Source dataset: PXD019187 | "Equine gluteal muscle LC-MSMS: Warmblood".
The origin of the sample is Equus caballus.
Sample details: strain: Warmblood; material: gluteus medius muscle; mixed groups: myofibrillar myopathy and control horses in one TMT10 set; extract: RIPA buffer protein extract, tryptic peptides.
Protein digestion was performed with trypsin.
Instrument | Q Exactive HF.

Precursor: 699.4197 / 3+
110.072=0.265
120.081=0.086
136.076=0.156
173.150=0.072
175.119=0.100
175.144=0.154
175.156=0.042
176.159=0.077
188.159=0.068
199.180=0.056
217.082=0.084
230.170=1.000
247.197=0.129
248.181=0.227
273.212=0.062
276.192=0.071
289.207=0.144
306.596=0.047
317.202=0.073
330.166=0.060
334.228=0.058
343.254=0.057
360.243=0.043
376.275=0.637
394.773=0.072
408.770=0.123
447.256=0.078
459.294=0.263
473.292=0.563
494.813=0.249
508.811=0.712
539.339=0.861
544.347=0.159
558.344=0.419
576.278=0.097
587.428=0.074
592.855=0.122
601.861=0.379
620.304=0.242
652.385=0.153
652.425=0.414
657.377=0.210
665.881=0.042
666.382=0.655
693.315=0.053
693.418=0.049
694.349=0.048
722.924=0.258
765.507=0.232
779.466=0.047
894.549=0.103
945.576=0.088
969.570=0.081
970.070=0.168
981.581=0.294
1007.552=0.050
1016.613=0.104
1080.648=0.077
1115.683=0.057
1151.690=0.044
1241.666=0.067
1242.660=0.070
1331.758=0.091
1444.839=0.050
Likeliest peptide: [+229.1629]-K[+229.1629]TQEAVSELIYK[+229.1629]
Confidence: 99%
Modified residues: a TMT 6/10/11-plex tag on the N-terminus, a TMT 6/10/11-plex tag on K1 and a TMT 6/10/11-plex tag on K12
Elemental formula: C87[13C]12H165N18[15N]3O27
Precursor mass error: -5.9 ppm
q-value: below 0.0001
Source protein: Nebulin (NEB, F6U1P4)
Species: Equus caballus
Neutral mass: 2095.237 Da
Peak identities: 376.28 y1 +K[+229.1629] | 539.34 y2 +Y | 652.43 y3 +I | 765.51 y4 +L | 894.55 y5 +E | 981.58 y6 +S | 1080.65 y7 +V | 1151.69 y8 +A | 587.43 b1 +[+229.1629]-K[+229.1629] | 408.77 b3++ +TQ | 945.58 b4 +E | 473.29 b4++ | 1016.61 b5 +A | 508.81 b5++ | 1115.68 b6 +V | 558.34 b6++ | 601.86 b7++ +S | 1331.76 b8 +E | 666.38 b8++ | 1444.84 b9 +L | 722.92 b9++ | 779.47 b10++ +I | 592.86 b7-H2O++ | 657.38 b8-H2O++ | 693.42 precursor-H2O+++ | 217.08 int. SE | 330.17 int. SEL | 136.08 Y immonium | 230.17 intact tag